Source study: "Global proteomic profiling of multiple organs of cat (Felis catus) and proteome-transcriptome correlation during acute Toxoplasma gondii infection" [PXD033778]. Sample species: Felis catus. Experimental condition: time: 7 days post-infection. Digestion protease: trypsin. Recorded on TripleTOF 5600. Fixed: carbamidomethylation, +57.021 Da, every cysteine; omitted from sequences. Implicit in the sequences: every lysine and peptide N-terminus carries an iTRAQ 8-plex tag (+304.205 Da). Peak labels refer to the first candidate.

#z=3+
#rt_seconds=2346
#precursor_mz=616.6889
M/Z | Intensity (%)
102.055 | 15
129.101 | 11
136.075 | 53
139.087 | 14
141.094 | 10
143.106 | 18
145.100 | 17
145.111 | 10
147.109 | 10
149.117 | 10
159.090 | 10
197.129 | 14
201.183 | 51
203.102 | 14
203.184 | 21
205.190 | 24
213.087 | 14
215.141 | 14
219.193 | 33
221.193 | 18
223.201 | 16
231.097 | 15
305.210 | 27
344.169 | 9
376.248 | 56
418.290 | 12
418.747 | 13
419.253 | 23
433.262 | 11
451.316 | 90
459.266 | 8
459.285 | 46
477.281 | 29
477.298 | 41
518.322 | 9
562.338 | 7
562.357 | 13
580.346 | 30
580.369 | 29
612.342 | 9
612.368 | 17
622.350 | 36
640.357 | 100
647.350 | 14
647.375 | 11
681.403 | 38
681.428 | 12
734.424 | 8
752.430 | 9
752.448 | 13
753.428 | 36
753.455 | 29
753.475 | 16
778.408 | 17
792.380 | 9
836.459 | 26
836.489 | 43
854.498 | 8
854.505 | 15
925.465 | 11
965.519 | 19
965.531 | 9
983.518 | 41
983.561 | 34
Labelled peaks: y1 (451.316), y2 (580.369), y3 (681.403), y4 (752.448), y5(2+) (433.262), b1 (376.248), b2 (477.298), b3 (640.357), b4 (753.455), b5 (854.498), b6 (983.518), y2-18 (562.357), y4-18 (734.424), b2-18 (459.285), b3-18 (622.350), b5-18 (836.489), b6-18 (965.519), a3 (612.368), int. TE-28 (203.102), int. TE-18 (213.087), int. TE (231.097), immonium E (102.055), immonium Y (136.075), intact tag (305.210)
Candidate: ATYLTELATEK, probability 99%
Elemental formula: C69[13C]14H138N18[15N]2O26
Precursor mass error: -2.9 ppm
Matched intensity: 54%
Protein's organism: Felis catus
Observed mass: 1847.045 Da
Order taken from the database: none